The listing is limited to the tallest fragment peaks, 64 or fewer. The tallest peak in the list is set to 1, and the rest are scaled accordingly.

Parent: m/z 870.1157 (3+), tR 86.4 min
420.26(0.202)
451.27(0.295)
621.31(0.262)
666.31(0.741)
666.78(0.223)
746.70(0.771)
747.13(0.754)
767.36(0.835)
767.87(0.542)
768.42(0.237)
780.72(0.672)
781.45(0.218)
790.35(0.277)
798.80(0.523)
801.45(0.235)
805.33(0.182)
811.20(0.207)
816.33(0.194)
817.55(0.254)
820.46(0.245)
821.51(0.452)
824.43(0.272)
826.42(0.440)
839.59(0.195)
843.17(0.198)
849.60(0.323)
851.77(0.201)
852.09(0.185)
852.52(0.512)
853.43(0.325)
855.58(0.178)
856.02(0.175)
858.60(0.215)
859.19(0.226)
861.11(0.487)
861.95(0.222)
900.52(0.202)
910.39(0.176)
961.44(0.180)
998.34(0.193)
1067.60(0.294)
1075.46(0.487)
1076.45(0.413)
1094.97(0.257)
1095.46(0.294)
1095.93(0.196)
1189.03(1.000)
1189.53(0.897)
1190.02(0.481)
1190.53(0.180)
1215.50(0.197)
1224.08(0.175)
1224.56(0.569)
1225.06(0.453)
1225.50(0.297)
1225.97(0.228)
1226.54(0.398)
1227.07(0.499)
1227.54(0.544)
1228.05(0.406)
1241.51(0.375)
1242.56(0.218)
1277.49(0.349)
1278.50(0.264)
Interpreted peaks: 666.31 = y8²⁺; 767.36 = y10²⁺ +SD; 910.39 = y13²⁺ +LGD; 1095.46 = y16²⁺ +LQE; 420.26 = b1 +(+304.21)-D; 790.35 = b4 +LQE; 1075.46 = b7 +LGD; 1277.49 = b9 +SD; 855.58 = b10²⁺ +K(+304.21); 1189.03 = b15²⁺; 1076.45 = b7 13C; 1278.50 = b9 13C
Top hit: (+304.21)-DLQELGDSDK(+304.21)YFIEDGR
Conf.: 75%
Other candidates: none
Precursor neutral mass: 2607.325 Da

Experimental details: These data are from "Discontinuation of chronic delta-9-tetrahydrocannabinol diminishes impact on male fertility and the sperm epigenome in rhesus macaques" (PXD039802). The biological source of the sample is Macaca mulatta. The sample: run type: fraction series; material: seminal fluid; mixed conditions: pre-THC, moderate THC, heavy THC and post-discontinuation samples plus pooled reference. Digested with trypsin. Tandem mass spectra were obtained on Orbitrap Fusion. The fragment scans are low resolution (about ±0.5 m/z).